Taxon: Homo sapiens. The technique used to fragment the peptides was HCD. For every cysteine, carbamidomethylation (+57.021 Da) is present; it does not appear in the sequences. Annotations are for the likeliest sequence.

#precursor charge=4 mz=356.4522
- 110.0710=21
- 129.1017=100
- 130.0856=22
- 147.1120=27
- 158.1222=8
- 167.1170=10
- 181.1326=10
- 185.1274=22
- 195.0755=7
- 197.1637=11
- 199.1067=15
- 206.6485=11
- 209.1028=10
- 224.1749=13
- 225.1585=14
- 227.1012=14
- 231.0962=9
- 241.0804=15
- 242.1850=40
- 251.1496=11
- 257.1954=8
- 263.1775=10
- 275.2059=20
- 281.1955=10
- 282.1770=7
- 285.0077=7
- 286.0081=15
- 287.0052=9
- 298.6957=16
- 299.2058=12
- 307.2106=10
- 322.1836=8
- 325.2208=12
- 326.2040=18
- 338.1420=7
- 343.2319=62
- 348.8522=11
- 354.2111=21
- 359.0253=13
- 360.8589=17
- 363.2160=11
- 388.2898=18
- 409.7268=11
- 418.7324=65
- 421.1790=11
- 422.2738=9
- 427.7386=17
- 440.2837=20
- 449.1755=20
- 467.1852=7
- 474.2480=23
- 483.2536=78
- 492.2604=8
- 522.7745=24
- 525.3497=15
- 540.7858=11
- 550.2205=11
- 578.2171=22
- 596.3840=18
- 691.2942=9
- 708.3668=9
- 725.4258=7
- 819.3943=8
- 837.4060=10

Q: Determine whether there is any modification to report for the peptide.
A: No.

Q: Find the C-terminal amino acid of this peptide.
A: Lysine, K.

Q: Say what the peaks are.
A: 110.0710 (Imm-H), 129.1017 (y1-18), 130.0856 (y1-17), 147.1120 (y1), 199.1067 (TP internal), 209.1028 (AH internal), 224.1749 (b2-18), 225.1585 (b2-17), 227.1012 (PE internal), 242.1850 (b2), 251.1496 (HL internal), 257.1954 (y2-18), 263.1775 (y4^2+), 275.2059 (y2), 298.6957 (y5^2+), 322.1836 (AHL internal), 325.2208 (b3-18), 326.2040 (b3-17), 338.1420 (EAH internal), 343.2319 (b3), 354.2111 (y6-18^2+), 360.8589 (y9^3+), 363.2160 (y6^2+), 388.2898 (y3), 418.7324 (y7-18^2+), 422.2738 (b4-18), 427.7386 (y7^2+), 440.2837 (b4), 467.1852 (EEAH internal), 483.2536 (y8-18^2+), 492.2604 (y8^2+), 525.3497 (y4), 540.7858 (y9^2+), 596.3840 (y5), 725.4258 (y6)

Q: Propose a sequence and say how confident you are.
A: KLTPEEEAHLKK, 99%

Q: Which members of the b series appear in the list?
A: b2, b3 and b4.

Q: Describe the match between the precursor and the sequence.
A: Theory gives m/z 356.4542; the error is then -5.7 ppm.

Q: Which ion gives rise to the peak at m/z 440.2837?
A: Ion: b4. m/z: 440.2837. Corresponds to the first 4 residues (KLTP), charge 1+.